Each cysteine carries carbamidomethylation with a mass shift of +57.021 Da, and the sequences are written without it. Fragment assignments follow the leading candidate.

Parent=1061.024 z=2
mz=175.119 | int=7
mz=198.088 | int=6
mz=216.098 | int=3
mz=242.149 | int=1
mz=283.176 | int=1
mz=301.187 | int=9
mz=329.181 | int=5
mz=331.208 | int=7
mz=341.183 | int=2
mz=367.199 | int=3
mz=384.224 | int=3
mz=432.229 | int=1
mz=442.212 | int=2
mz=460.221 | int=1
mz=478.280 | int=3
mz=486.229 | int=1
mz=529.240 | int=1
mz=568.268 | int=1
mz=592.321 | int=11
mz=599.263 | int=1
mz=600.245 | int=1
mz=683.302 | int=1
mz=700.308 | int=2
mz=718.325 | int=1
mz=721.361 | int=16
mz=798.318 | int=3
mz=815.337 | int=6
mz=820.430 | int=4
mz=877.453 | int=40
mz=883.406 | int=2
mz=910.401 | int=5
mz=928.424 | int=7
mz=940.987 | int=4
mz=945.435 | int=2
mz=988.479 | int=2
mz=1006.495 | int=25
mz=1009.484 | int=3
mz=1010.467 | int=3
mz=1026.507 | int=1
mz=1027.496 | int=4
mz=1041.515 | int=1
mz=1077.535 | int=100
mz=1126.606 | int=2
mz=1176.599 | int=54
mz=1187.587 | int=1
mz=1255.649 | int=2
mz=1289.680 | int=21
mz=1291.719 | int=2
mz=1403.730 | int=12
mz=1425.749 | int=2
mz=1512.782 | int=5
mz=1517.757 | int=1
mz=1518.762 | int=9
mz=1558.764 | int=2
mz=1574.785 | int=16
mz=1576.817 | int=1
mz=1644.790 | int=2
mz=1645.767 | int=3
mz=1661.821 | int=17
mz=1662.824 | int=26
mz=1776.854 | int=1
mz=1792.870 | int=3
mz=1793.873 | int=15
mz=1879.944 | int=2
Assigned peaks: y1 = 175.119, y3 = 331.208, y4 = 478.280, y5 = 592.321, y6 = 721.361, y7 = 820.430, y8 = 877.453, y9 = 1006.495, y10 = 1077.535, y11 = 1176.599, y12 = 1289.680, y13 = 1403.730, y14 = 1517.757, y15 = 1574.785, y16 = 1661.821, y17 = 1792.870, b3 = 216.098, b4 = 329.181, b5 = 460.221, b8 = 718.325, b10 = 945.435, y9-H2O = 988.479, y16-NH3 = 1644.790, b3-H2O = 198.088, b5-H2O = 442.212, b6-H2O = 529.240, b8-H2O = 700.308, b9-NH3 = 815.337, b10-NH3 = 928.424, b11-H2O = 1026.507, b11-NH3 = 1027.496, a4 = 301.187, a5 = 432.229, y16 iso1 = 1662.824
Likeliest peptide: GTGLMSGNNLVAEGVENFGVR (confident, 99%)
Theoretical neutral mass: 2120.0321 Da
Share of listed intensity explained: 83%
Bond coverage: 17 of 20
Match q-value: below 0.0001
Source protein: Fatty acid synthase subunit alpha (SMACR_00841, A0A8S8ZM27)
Protein positions: 399-419

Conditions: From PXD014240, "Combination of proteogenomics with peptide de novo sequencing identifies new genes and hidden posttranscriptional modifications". The sample material stems from Sordaria macrospora. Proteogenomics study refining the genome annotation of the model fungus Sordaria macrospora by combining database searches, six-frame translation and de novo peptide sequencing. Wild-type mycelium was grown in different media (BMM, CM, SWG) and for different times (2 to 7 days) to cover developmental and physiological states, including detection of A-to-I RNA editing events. Proteins were proteolysed with trypsin.